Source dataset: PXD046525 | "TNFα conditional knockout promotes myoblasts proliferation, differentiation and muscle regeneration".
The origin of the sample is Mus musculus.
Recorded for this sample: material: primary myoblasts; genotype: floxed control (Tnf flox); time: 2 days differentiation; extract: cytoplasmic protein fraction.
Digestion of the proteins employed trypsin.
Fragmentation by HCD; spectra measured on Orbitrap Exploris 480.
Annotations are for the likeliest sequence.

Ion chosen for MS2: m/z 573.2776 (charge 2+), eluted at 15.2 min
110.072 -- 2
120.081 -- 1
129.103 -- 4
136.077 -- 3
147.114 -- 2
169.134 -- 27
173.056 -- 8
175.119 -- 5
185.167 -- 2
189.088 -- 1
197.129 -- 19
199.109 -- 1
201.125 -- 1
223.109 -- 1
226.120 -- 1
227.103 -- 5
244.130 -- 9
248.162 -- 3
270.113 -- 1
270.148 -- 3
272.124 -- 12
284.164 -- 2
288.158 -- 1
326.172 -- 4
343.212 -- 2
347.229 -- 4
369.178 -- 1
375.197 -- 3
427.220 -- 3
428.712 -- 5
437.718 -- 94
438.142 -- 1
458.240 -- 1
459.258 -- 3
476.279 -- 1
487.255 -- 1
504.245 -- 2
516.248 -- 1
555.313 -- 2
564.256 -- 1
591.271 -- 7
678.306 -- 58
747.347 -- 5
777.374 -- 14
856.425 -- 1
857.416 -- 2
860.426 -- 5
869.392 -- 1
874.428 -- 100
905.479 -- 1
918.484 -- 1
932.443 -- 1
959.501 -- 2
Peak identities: internal VP-CO (169.134); b2 (173.056); y1 (175.119); internal VP (197.129); a3 (244.130); b3 (272.124); b4 (369.178); y3 (375.197); y8-H2O++ (428.712); y8++ (437.718); y9++ (487.255); y4 (504.245); y5 (591.271); y6 (678.306); y7 (777.374); y8-H2O (856.425); y8 (874.428)
Best hit: DGVPVSSEAER (prob. 0.99)
Mods: none
Formula: C46H76N14O20
Theoretical neutral mass: 1144.5360 Da
Bond coverage: 8 of 10
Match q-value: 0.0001
Species: Mus musculus
Order not shown by the fragments: D1-G2, A9-E10